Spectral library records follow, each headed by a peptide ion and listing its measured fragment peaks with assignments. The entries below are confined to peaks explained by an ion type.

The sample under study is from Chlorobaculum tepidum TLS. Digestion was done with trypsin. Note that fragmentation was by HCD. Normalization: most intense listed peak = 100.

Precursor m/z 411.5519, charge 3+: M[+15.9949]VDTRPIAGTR
219.116 : 20 [a2+] | 333.187 : 15 [y3+] | 404.225 : 29 [y4+] | 436.259 : 100 [y8++] | 493.772 : 28 [y9++]
614.363 : 36 [y6+]
Confidence: 0.99

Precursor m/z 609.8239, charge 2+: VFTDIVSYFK
185.165 : 4 [internal IV-CO] | 201.123 : 6 [internal DI-CO] | 213.160 : 5 [internal IV] | 217.082 : 8 [internal TD] | 219.149 : 89 [a2+]
221.129 : 6 [internal FT-CO] | 229.118 : 6 [internal DI] | 247.144 : 30 [b2+] | 249.123 : 8 [internal FT] | 276.172 : 4 [y2-H2O+]
294.181 : 22 [y2+] | 330.166 : 8 [internal TDI] | 346.140 : 6 [internal FTD-H2O] | 348.193 : 4 [b3+] | 364.150 : 6 [internal FTD]
457.245 : 12 [y3+] | 544.277 : 38 [y4+] | 551.285 : 17 [y9-H2O++] | 600.818 : 8 [prec-H2O++] | 643.345 : 29 [y5+]
756.429 : 25 [y6+] | 871.456 : 35 [y7+] | 954.489 : 4 [y8-H2O+] | 972.504 : 100 [y8+] | 1101.564 : 9 [y9-H2O+]
1119.574 : 20 [y9+]
Confidence: 0.99

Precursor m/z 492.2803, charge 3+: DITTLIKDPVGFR
185.092 : 10 [internal TT-H2O] | 187.144 : 6 [internal IT-CO] | 201.123 : 100 [a2+] | 203.103 : 7 [internal TT] | 215.139 : 6 [internal IT]
229.118 : 12 [b2+] | 242.187 : 3 [internal IK] | 244.129 : 3 [internal KD] | 254.150 : 2 [internal PVG] | 288.169 : 5 [y5++]
298.176 : 20 [internal ITT-H2O] | 312.155 : 3 [b3-H2O+] | 316.187 : 8 [internal ITT] | 330.167 : 2 [b3+] | 357.214 : 3 [internal IKD]
362.183 : 2 [y3-NH3+] | 379.209 : 17 [y3+] | 409.730 : 8 [y7++] | 413.203 : 3 [b4-H2O+] | 429.271 : 2 [internal ITTL]
466.272 : 5 [y8++] | 470.299 : 2 [internal LIKD] | 478.278 : 6 [y4+] | 522.814 : 6 [y9++] | 558.306 : 3 [y5-NH3+]
573.338 : 6 [y10++] | 575.330 : 79 [y5+] | 623.862 : 14 [y11++] | 690.357 : 22 [y6+] | 818.452 : 26 [y7+]
900.505 : 2 [b8+] | 931.535 : 17 [y8+] | 1044.619 : 6 [y9+]
Confidence: 0.99

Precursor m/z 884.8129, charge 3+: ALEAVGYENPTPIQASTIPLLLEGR
183.149 : 12 [internal PI-CO] | 185.128 : 23 [b2+] | 211.144 : 13 [internal PI] | 232.140 : 11 [y2+] | 314.171 : 18 [b3+]
324.229 : 4 [internal IPL] | 339.202 : 19 [internal PIQ] | 385.209 : 21 [b4+] | 410.239 : 6 [internal PIQA] | 456.282 : 7 [a5+]
474.266 : 6 [y4+] | 484.276 : 9 [b5+] | 587.353 : 9 [y5+] | 704.357 : 5 [b7+] | 797.488 : 100 [y7+]
910.573 : 11 [y8+] | 947.442 : 7 [b9+] | 1011.618 : 13 [y9+] | 1098.651 : 29 [y10+] | 1145.547 : 6 [b11+]
1169.687 : 24 [y11+] | 1297.746 : 15 [y12+] | 1507.885 : 15 [y14+]
Confidence: 0.99